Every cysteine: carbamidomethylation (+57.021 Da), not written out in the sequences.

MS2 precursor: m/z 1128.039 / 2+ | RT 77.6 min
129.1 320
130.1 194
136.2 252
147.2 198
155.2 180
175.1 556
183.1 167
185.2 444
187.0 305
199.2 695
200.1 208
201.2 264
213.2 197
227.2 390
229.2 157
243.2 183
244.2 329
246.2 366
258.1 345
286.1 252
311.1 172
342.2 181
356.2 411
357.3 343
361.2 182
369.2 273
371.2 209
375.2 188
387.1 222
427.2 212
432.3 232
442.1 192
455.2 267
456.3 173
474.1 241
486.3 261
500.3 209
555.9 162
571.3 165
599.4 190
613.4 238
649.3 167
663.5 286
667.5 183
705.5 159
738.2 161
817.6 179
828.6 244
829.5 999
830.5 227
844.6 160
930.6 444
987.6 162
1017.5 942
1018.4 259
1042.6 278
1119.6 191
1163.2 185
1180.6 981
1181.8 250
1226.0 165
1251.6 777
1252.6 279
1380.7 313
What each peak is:
175.1,y1 +R
246.2,y2 +A
375.2,y3 +E
829.5,y7
930.6,y8 +T
1017.5,y9 +S
1180.6,y10 +Y
1251.6,y11 +A
1380.7,y12 +E
227.2,b2 +LL
356.2,b3 +E
427.2,b4 +A
613.4,b6 +GE
229.2,y2-NH3
199.2,a2
136.2,Y immonium
830.5,y7 isotope
1018.4,y9 isotope
1181.8,y10 isotope
1252.6,y11 isotope
Rank 1: LLEAGEVYEAYSTPEEVEAR
Estimated confidence: confident
Lower-ranked matches: n/a
Elemental formula: C99H151N23O37 | Calculated monoisotopic mass: 2254.0641 Da | Intensity explained: 48% | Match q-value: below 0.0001 | Protein: Glutamate--tRNA ligase (gltX, A0QUY7) | Residues: 100-119 | Residues the ladder does not order: G5-E6, V7-Y8, P14-V17

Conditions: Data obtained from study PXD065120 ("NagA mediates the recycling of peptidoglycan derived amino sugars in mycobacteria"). Organism(s): Mycolicibacterium smegmatis. Sample conditions: material: whole cells; medium: Middlebrook 7H9; time: mid-exponential phase (OD600 0.8); genotype: wild type. Peptides were generated by digestion with trypsin. The data come from Orbitrap Fusion. Low-resolution MS/MS; allow 0.5 m/z on fragment masses.